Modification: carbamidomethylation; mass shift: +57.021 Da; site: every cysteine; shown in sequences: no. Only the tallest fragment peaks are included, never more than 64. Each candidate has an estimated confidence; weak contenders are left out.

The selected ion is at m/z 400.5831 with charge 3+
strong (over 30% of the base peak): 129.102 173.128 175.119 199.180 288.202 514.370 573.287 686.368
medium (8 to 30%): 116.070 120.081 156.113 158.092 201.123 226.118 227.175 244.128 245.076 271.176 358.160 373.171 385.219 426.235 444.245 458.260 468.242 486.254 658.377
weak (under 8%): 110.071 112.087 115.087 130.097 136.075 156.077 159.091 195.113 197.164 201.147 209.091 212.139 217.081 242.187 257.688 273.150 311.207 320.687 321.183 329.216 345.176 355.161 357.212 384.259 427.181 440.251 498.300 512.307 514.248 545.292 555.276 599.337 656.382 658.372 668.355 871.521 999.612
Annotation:
  175.119 y1 +R
  288.202 y2 +I
  201.147 y3^2 +I
  514.370 y4 +L
  257.688 y4^2
  871.521 y7 +DEL
  999.612 y8 +K
  201.123 b2 +SL
  329.216 b3 +K
  444.245 b4 +D
  573.287 b5 +E
  686.368 b6 +L
  158.092 y1-17
  271.176 y2-17
  384.259 y3-17
  311.207 b3-18
  426.235 b4-18
  555.276 b5-18
  668.355 b6-18
  173.128 a2
  545.292 a5
  658.377 a6
  199.180 int(LL-28)
  217.081 int(DE-28)
  227.175 int(LL)
  242.187 int(LK)
  244.128 int(KD)
  245.076 int(DE)
  355.161 int(KDE-18)
  357.212 int(LKD)
  358.160 int(DEL)
  373.171 int(KDE)
  486.254 int(LKDE)
  112.087 imm. R-17
ID: SLKDELLIIR
Est. probability: 0.99
Modifications: none | Precursor mass error: -0.9 ppm | Bonds covered: 8 of 9 | Residues the ladder does not order: S1-L2

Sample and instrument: Enzyme used for proteolysis: trypsin. Mass spectrometer: Q Exactive. Note that fragments of known charge are reported as if singly charged.